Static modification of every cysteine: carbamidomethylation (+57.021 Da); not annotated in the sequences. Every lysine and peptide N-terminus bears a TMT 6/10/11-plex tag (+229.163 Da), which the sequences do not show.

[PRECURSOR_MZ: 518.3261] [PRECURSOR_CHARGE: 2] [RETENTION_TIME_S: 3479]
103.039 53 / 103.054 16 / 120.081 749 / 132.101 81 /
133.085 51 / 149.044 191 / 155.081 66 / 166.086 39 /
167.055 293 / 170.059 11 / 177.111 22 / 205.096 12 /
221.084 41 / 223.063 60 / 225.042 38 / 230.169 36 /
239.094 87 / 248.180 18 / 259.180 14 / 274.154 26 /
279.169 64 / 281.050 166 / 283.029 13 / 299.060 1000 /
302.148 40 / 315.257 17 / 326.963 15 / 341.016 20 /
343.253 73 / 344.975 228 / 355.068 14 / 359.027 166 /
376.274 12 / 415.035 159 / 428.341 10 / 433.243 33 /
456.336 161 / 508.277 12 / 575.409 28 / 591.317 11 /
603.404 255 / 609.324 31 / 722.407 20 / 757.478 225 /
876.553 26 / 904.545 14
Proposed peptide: LLFPGFL
Assignment confidence: 95%
Next best: none found
Mods: only the fixed ones
Calculated mass: 1034.6367 Da
Explained intensity: 38%
Backbone bonds with an ion: 5 of 6
Protein match: DNA topoisomerase 1 (topA, A0ABX6NIU0)
Fragment matches: 120.081 immonium F | 132.101 y1 | 230.169 intact tag | 279.169 y2 | 302.148 internal FPG | 315.257 a1 | 343.253 b1 | 428.341 a2 | 433.243 y4 | 456.336 b2 | 575.409 a3 | 603.404 b3 | 757.478 b5 | 876.553 a6 | 904.545 b6

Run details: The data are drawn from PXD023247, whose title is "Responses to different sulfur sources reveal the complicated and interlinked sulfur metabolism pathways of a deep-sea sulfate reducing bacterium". The biological material was derived from Oceanidesulfovibrio marinus. Experimental condition: run type: fraction series; strain: CS1; material: cells. Proteins were digested with trypsin. Instrument = Q Exactive Plus; fragmentation = HCD.